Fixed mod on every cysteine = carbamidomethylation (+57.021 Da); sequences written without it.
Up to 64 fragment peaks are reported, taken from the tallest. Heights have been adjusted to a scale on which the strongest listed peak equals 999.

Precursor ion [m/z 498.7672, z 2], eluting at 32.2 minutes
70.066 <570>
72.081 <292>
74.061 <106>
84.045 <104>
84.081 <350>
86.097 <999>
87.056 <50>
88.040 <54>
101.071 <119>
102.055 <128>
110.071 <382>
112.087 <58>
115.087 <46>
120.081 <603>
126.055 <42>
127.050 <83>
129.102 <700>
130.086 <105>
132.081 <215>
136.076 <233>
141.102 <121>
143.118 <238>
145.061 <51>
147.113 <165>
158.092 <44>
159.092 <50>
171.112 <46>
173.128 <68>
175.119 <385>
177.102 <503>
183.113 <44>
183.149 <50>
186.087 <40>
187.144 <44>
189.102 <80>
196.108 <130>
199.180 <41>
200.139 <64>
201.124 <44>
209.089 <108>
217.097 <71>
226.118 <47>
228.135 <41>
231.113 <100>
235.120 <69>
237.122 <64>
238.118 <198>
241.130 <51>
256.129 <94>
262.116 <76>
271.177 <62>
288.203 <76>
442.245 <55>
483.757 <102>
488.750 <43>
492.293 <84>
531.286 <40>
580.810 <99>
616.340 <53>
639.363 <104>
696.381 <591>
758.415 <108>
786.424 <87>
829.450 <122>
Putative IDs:
1. KGDGRHQAK [90%]
Calculated mass: 995.5261 Da | Precursor mass error: -6.2 ppm | Bond coverage: 3 of 8 | Stretches of unproven order: K1-D3, R5-A8
Peaks accounted for:
mz,ion
147.11,y1
639.36,y5
696.38,y6
129.10,y1-H2O
130.09,y1-NH3
200.14,y2-H2O
201.12,y2-NH3
84.05,imm. Q-NH3
84.08,imm. K-NH3
88.04,imm. D
101.07,imm. Q
110.07,imm. H
112.09,imm. R-NH3

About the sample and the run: The sample was obtained from Homo sapiens. Conditions of this sample: strain: UM-UC-3; material: cultured cells; genotype: empty vector control; health: urothelial carcinoma; medium: DMEM GlutaMAX with 10% fetal calf serum. Digested with trypsin. Fragmentation by HCD; spectra measured on Q Exactive.